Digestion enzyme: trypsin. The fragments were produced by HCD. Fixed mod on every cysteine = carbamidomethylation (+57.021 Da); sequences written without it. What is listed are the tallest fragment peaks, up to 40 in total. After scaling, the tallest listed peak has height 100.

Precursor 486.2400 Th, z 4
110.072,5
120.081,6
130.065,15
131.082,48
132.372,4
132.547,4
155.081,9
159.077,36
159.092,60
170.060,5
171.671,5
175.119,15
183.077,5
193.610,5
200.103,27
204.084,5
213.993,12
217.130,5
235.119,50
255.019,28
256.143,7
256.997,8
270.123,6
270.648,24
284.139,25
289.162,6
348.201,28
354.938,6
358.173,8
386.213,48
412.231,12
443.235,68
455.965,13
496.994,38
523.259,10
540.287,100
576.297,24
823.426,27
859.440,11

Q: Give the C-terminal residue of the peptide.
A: Residue: arginine (R).

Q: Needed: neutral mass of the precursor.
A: 1940.931 Da, the result of (m/z minus 1.00728) times 4.

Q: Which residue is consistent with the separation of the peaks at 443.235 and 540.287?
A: Subtraction gives 97.052, which matches the residue mass of proline (P) (97.053).

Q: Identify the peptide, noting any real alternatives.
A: SAAQWPMPHIPWPGPNR (0.90)

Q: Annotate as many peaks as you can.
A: immonium H 110.072 | a(2) 131.082 | int PG 155.081 | b(2) 159.077 | immonium W 159.092 | y(1) 175.119 | y(3)^2+ 193.610 | int AQ 200.103 | int PH 235.119 | int WP-CO 256.143 | y(5)^2+ 270.648 | int WP 284.139 | y(2) 289.162 | int PHI 348.201 | b(4) 358.173 | y(3) 386.213 | y(4) 443.235 | y(5)-NH3 523.259 | y(5) 540.287 | int PMPHI 576.297 | y(7) 823.426

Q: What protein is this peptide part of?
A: Protein mab-21-like 2 (MAB21L2, Q9Y586), residues 183 to 199.

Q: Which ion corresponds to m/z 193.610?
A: m/z 193.610: y(3)^2+, the last 3 residues (PNR), charge 2+.